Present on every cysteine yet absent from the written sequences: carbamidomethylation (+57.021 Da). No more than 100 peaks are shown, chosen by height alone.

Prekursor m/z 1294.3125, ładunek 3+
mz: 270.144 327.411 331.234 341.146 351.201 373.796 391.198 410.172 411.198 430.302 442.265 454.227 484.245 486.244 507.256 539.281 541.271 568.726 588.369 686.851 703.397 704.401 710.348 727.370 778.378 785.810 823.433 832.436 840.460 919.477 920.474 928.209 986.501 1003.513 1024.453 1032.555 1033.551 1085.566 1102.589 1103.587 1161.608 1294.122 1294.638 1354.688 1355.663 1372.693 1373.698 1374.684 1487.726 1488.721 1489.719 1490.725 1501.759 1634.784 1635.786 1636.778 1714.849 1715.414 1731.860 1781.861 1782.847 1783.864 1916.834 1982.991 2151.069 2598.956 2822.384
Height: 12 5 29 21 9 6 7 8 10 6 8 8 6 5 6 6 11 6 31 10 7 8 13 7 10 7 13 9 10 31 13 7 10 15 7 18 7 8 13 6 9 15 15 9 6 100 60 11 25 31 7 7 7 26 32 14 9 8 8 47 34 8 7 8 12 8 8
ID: GLQNQSVLYVQDSLDAPATVFFDPNELSEDGTVALK
Reliability: 99%
Formula: C172H266N42O60
Precursor error: +2.6 ppm
Matched intensity: 75%
Backbone bonds with an ion: 18 of 35
Organism: Sparus aurata
Peak identities:
y(3)	331.234
y(4)	430.302
y(6)	588.369
y(7)	703.397
y(8)	832.436
y(9)	919.477
y(10)	1032.555
y(11)	1161.608
y(13)	1372.693
y(13)++	686.851
y(14)	1487.726
y(15)	1634.784
y(16)	1781.861
b(5)	541.271
b(7)	727.370
b(8)	840.460
b(9)	1003.513
b(10)	1102.589
b(16)	1731.860
y(13)-H2O	1354.688
y(13)-NH3	1355.663
b(7)-NH3	710.348
b(8)-NH3	823.433
b(9)-NH3	986.501
b(10)-NH3	1085.566
b(16)-NH3	1714.849
b(19)-H2O	1982.991
PAT internal	270.144
PNE internal	341.146
YVQ internal	391.198
FFD internal	410.172
PNEL internal	454.227
y(9) isotope	920.474
y(10) isotope	1033.551
b(10) isotope	1103.587
y(13) isotope	1373.698
y(14) isotope	1488.721
y(14) 2nd isotope	1489.719
y(14) 3rd isotope	1490.725
y(15) isotope	1635.786
y(15) 2nd isotope	1636.778

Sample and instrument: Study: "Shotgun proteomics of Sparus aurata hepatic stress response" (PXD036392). Biological source: Sparus aurata. Cleaved with trypsin. Mass spectrometer: Q Exactive.